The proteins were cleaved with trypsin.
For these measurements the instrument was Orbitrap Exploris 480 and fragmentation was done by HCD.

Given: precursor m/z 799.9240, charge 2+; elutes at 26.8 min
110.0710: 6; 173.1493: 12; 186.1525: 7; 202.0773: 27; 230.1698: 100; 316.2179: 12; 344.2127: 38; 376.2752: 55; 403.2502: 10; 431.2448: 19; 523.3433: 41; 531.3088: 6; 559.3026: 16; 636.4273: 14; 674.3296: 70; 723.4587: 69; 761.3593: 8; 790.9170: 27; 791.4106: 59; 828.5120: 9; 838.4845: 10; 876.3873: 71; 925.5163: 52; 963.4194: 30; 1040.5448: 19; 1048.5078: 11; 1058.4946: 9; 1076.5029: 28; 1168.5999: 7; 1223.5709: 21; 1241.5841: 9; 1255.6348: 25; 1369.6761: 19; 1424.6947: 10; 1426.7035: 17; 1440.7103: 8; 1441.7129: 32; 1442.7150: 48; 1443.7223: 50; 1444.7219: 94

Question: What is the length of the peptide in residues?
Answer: Number of residues: 10.

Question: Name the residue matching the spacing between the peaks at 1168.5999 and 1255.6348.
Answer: They sit 87.0349 apart, and that matches serine (S) (residue mass 87.0320).

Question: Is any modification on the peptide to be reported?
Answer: Yes: a TMT 6/10/11-plex tag on the N-terminus and a TMT 6/10/11-plex tag on K10.

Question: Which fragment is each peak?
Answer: 376.2752 -> y1; 523.3433 -> y2; 636.4273 -> y3; 723.4587 -> y4; 838.4845 -> y5; 925.5163 -> y6; 1040.5448 -> y7; 1168.5999 -> y8; 1255.6348 -> y9; 344.2127 -> b1; 431.2448 -> b2; 559.3026 -> b3; 674.3296 -> b4; 761.3593 -> b5; 876.3873 -> b6; 963.4194 -> b7; 1076.5029 -> b8; 1223.5709 -> b9; 1058.4946 -> b8-H2O; 316.2179 -> a1; 403.2502 -> a2; 531.3088 -> a3; 1048.5078 -> a8; 790.9170 -> prec-H2O 2+; 791.4106 -> prec-NH3 2+; 230.1698 -> whole tag

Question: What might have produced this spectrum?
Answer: [TMT6plex]-NSQDSDSLFK[TMT6plex] (confidence 99%)

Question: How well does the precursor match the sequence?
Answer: The theoretical m/z is 799.9249, which gives an error of -1.2 ppm.